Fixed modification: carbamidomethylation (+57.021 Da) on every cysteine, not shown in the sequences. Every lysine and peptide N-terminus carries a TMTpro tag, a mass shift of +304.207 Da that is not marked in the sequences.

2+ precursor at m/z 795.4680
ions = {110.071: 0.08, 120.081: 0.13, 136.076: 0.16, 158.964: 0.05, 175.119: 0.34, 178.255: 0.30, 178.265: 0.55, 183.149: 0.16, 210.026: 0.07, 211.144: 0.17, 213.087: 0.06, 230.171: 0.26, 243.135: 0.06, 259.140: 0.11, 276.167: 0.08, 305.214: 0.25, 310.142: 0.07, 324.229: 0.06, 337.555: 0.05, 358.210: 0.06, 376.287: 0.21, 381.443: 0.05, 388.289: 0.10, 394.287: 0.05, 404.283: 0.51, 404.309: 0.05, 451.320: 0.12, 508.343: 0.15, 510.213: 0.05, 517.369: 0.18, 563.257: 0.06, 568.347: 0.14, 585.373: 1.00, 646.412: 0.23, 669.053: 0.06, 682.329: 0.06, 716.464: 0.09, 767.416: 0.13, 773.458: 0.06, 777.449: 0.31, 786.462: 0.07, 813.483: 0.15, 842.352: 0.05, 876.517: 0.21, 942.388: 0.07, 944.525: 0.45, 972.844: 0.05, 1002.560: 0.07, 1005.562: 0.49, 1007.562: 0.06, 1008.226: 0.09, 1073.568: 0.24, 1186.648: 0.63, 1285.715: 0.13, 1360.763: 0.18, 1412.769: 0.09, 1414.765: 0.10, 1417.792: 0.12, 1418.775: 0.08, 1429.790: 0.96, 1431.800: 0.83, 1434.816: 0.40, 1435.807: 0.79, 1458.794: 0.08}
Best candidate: VLEMVEPLVTR (99%)
Modified residues: only the fixed ones | Elemental formula: C65[13C]7H125N15[15N]2O20S | Theoretical neutral mass: 1588.9183 Da | Error: +2.0 ppm | Share of listed intensity explained: 46% | Source protein: Apolipoprotein C-IV (Apoc4, Q61268) | Measured neutral mass: 1588.921 Da | Order not fixed by the main ion series: P7-V9
What each peak is: 175.119 (y1), 183.149 (int(PL-CO)), 211.144 (int(PL)), 243.135 (int(LE)), 259.140 (y2-NH3), 276.167 (y2), 305.214 (tag ion), 358.210 (y3-NH3), 376.287 (a1), 404.283 (b1), 517.369 (b2), 568.347 (y5-NH3), 585.373 (y5), 646.412 (b3), 777.449 (b4), 786.462 (parent-H2O(2+)), 813.483 (y7), 876.517 (b5), 944.525 (y8), 1005.562 (b6), 1073.568 (y9), 1186.648 (y10)

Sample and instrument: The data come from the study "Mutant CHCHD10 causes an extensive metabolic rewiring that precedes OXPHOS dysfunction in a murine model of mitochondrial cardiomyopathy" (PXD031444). Taxonomy: Mus musculus. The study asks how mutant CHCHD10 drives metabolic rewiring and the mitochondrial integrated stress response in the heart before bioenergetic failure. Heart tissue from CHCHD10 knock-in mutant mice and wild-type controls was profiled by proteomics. Protease used: trypsin. Which instrument and fragmentation? Orbitrap Fusion Lumos and HCD.